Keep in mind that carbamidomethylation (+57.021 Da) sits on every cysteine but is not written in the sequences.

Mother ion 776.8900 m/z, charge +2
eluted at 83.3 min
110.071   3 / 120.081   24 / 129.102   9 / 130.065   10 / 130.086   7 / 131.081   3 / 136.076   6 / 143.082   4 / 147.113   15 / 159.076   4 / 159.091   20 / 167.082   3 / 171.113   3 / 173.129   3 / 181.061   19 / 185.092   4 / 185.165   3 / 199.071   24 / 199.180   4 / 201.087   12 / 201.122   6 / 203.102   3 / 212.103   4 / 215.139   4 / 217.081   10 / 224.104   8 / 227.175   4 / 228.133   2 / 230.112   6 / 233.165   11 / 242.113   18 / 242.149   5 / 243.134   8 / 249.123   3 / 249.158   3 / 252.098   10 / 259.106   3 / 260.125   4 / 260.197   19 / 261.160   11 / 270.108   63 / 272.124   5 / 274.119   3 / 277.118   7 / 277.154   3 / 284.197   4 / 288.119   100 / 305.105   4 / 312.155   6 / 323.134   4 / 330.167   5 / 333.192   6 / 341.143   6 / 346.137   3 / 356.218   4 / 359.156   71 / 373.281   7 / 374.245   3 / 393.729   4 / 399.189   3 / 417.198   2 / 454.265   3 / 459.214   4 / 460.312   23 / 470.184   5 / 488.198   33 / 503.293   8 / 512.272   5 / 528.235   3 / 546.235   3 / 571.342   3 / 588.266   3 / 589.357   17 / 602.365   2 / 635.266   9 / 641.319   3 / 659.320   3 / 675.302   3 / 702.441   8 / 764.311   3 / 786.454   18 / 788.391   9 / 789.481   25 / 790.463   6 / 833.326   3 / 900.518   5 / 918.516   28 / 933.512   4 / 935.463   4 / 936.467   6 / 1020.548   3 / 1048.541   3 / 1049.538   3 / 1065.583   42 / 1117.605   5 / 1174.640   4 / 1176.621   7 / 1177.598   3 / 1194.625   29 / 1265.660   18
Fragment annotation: 147.113: y1 +K, 260.197: y2 +L, 373.281: y3 +I, 460.312: y4 +S, 589.357: y5 +E, 702.441: y6 +I, 918.516: y8 +ES, 1065.583: y9 +F, 1194.625: y10 +E, 1265.660: y11 +A, 217.081: b2 +[Acetyl]-SS, 288.119: b3 +A, 359.156: b4 +A, 488.198: b5 +E, 635.266: b6 +F, 764.311: b7 +E, 129.102: y1-H2O, 130.086: y1-NH3, 571.342: y5-H2O, 1176.621: y10-H2O, 1177.598: y10-NH3, 199.071: b2-H2O, 270.108: b3-H2O, 341.143: b4-H2O, 470.184: b5-H2O, 833.326: b8-H2O, 260.125: a3, 131.081: int SA-CO, 143.082: int AA, 159.076: int SA, 173.129: int SI-CO, 199.180: int IL-CO, 201.087: int AE, 201.122: int SI, 212.103: int SAA-H2O, 215.139: int IE-CO, 227.175: int IL, 230.112: int SAA, 243.134: int IE, 249.123: int EF-CO, 259.106: int EF-H2O, 272.124: int AAE, 277.118: int EF, 312.155: int ESI-H2O, 330.167: int ESI, 417.198: int SIES, 120.081: Imm-F
Best hit: [Acetyl]-SSAAEFESIESILK 99%
Mods: acetylation on the N-terminus | Formula: C68H109N15O26 | Mass error: -0.9 ppm | Intensity explained: 68% | From protein: Beta-ureidopropionase (PSYICH_LOCUS9571, A0A9P0GEC2) | Residues: 2-15 | Neutral mass: 1551.765 Da | Order taken from the database: S1-S2

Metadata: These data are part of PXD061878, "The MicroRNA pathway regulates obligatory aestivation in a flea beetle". The sample derives from Psylliodes chrysocephalus. Conditions of this sample: material: whole body, adult females (pool of 4). Proteins were proteolysed with trypsin. Note that the data were acquired on Q Exactive with HCD fragmentation.